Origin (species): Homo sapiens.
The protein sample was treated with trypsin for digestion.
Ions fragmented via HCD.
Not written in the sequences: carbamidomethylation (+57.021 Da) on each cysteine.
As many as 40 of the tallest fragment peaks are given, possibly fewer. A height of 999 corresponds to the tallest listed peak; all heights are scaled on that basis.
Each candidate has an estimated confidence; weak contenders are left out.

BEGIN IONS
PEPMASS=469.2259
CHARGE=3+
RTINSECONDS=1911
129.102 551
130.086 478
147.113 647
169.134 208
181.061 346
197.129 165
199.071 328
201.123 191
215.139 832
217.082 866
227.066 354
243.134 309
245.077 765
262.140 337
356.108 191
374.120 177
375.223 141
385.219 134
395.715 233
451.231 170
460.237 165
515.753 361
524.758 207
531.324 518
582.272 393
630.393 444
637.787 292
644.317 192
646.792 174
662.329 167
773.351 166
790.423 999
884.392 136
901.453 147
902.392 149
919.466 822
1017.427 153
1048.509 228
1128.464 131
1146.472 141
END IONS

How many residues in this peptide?
A total of 11 residues.

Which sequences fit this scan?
{"IEDEECVRLDK": "99%"}

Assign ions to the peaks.
790.42 → y6
217.08 → ED-CO internal
215.14 → a2
919.47 → y7
245.08 → ED internal
147.11 → y1
129.10 → y1-H2O
531.32 → y4
130.09 → y1-NH3
630.39 → y5
582.27 → y9²⁺
515.75 → y8-H2O²⁺
227.07 → ED-H2O internal
262.14 → y2
243.13 → b2
637.79 → y10-H2O²⁺
395.72 → y6²⁺
1048.51 → y8
524.76 → y8²⁺
356.11 → EDE-H2O internal
374.12 → EDE internal
646.79 → y10²⁺
451.23 → y7-H2O²⁺
460.24 → y7²⁺
901.45 → y7-H2O
375.22 → y3
385.22 → RLD internal

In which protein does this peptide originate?
Parafibromin (CDC73, Q6P1J9), residues 140 to 150.

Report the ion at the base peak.
For m/z 790.423, the assignment is y6: the last 6 residues (CVRLDK), charge 1+.

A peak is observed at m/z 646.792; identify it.
The ion at m/z 646.792 is y10²⁺, corresponding to the last 10 residues (EDEECVRLDK), charge 2+.